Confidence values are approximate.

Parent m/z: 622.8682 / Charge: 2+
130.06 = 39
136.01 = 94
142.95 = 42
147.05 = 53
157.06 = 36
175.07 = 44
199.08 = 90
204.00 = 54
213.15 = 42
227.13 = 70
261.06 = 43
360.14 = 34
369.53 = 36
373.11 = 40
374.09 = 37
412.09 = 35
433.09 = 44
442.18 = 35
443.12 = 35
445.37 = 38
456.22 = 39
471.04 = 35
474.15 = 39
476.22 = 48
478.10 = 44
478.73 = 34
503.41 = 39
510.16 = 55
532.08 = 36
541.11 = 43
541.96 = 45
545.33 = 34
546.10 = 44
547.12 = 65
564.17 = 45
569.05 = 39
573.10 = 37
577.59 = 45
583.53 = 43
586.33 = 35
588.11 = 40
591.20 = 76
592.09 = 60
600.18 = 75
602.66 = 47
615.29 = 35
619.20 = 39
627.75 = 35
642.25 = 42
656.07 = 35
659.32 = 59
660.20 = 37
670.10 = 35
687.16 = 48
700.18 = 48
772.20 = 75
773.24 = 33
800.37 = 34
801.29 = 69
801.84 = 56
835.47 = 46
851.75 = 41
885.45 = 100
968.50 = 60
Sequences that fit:
  VLM(ox)LLLLNDGK (high)
Modifications: oxidation on M3 | Chemical formula: C56H101N13O16S | Precursor mass error: +0.7 ppm | Bond coverage: 7 of 10 | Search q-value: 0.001 | Protein: Transposase (Tery_1886, Q114D2) | Taxon: Trichodesmium erythraeum
Interpreted peaks:
147.05,y1
204.00,y2
433.09,y4
546.10,y5
659.32,y6
885.45,y8
213.15,b2
360.14,b3
586.33,b5

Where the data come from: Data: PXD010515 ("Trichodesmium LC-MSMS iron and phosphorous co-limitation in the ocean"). Species: Trichodesmium erythraeum IMS101. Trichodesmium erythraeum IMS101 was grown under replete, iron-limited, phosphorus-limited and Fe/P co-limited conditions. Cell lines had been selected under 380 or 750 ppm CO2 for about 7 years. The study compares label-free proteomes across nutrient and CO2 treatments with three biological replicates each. Recorded for this sample: strain: IMS101. Proteins were digested with trypsin. The mass spectrometer was Orbitrap Fusion. Fragments were measured at unit resolution, so match them within 0.5 m/z.